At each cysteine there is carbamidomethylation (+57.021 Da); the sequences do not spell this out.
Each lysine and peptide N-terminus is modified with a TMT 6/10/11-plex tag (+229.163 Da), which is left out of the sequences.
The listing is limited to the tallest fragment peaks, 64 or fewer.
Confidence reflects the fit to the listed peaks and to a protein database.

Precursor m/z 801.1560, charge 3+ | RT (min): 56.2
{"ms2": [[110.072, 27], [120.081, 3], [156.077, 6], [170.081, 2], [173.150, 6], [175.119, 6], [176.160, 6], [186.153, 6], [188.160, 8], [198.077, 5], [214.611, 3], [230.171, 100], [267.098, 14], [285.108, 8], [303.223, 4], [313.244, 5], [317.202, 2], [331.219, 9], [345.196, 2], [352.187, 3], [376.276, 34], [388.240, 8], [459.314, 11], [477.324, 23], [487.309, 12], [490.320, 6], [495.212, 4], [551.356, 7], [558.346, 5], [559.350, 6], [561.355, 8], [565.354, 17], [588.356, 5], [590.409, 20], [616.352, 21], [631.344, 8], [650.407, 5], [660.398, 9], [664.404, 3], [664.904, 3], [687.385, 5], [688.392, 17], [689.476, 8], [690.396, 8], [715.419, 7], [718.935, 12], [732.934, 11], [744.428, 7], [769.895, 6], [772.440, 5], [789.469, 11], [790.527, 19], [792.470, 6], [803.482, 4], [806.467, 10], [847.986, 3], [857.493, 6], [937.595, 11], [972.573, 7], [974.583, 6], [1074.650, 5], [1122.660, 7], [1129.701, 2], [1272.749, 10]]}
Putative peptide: TGVEVGKPTHFTVLTK
ID confidence: 99%
PTMs: only the fixed ones
Formula: C102[13C]12H188N23[15N]3O29
Calculated monoisotopic mass: 2400.4349 Da
Precursor mass error: +4.7 ppm
Bond coverage: 15 of 15
Protein match: Filamin-C (Flnc, Q8VHX6)
Position in protein: 881-896
Protein's organism: Mus musculus
Measured neutral mass: 2400.446 Da
Fragment annotation:
y1 376.276
y2 477.324
y3 590.409
y4 689.476
y5 790.527
y6 937.595
y7 1074.650
y8 2+ 588.356
y9 1272.749
b1 331.219
b2 388.240
b3 487.309
b4 616.352
b5 715.419
b6 772.440
b7 1129.701
b7 2+ 565.354
b9 2+ 664.404
b10 2+ 732.934
b11 2+ 806.467
b12-H2O 2+ 847.986
a1 303.223
a3 459.314
H immonium 110.072
F immonium 120.081
whole tag 230.171
b9 2+ 13C 664.904

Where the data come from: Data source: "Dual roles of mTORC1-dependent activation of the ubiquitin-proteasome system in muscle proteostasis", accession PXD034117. Organism(s): Mus musculus. Sample conditions: material: skeletal muscle. Protein digestion was performed with trypsin. The instrument was Q Exactive HF.